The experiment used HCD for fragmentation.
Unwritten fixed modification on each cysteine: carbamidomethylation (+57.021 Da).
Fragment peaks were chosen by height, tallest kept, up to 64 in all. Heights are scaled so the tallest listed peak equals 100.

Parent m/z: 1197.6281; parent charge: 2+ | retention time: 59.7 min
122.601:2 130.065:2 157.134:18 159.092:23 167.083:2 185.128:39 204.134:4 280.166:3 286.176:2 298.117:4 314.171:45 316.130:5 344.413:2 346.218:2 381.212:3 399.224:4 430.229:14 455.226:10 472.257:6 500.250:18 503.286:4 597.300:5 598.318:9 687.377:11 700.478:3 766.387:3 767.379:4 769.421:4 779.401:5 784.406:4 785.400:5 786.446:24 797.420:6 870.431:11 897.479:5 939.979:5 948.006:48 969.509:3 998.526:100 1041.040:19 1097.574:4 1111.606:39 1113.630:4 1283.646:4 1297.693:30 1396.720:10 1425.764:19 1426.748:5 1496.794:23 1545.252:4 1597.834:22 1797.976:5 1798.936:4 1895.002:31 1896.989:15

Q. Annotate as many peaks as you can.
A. 204.134: y2 +GK, 430.229: y4 +PE, 687.377: y6 +TR, 786.446: y7 +V, 998.526: y9 +PD, 1111.606: y10 +L, 1297.693: y11 +W, 1425.764: y12 +Q, 1496.794: y13 +A, 1597.834: y14 +T, 1895.002: y17 +PSL, 948.006: y17++, 1041.040: y18++ +W, 185.128: b2 +AL, 314.171: b3 +E, 500.250: b4 +W, 597.300: b5 +P, 797.420: b7 +SL, 969.509: b9 +TA, 1097.574: b10 +Q, 1283.646: b11 +W, 1396.720: b12 +L, 769.421: y7-NH3, 779.401: b7-H2O, 157.134: a2, 286.176: a3, 472.257: a4, 298.117: int. EW-H2O, 316.130: int. EW, 399.224: int. PSLT, 598.318: int. PSLTAQ, 159.092: imm. W

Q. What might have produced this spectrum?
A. {"ALEWPSLTAQWLPDVTRPEGK": 0.99}